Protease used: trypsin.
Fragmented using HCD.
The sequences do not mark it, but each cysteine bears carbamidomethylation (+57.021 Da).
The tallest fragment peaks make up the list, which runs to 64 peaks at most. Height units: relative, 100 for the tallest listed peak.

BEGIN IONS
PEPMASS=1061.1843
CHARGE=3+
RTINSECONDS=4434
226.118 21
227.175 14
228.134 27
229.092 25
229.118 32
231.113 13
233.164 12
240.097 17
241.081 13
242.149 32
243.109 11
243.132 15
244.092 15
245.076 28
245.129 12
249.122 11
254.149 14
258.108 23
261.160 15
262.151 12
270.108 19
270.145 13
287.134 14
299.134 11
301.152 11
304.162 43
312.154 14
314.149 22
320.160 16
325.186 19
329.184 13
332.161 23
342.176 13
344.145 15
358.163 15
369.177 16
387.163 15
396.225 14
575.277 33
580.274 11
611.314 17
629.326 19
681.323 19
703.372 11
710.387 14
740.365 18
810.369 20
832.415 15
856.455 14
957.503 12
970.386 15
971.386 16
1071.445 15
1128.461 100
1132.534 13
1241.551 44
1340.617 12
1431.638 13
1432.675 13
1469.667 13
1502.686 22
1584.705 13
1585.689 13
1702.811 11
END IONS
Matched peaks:
mz,ion
304.16,y2 +ER
580.27,y4 +FE
681.32,y5 +T
810.37,y6 +E
1071.45,y8 +TC
1128.46,y9 +G
1241.55,y10 +L
1340.62,y11 +V
1469.67,y12 +E
242.15,b3 +VAA
629.33,b8
856.46,b10 +VQ
957.50,b11 +T
287.13,y2-NH3
332.16,y5-H2O++
396.23,b5-H2O
611.31,b8-H2O
710.39,b9-H2O
301.15,internal-SVN
329.18,internal-TVQ
342.18,internal-NNI
344.15,internal-DEV
358.16,internal-IDE
Putative IDs:
1) VAAATGGTVQTSVNNIIDEVLGTCETFEER (99%)
Modifications: only the fixed ones
Elemental formula: C133H217N37O51S
Theoretical neutral mass: 3180.5245 Da
Matched intensity: 42%
Bond coverage: 13 of 29
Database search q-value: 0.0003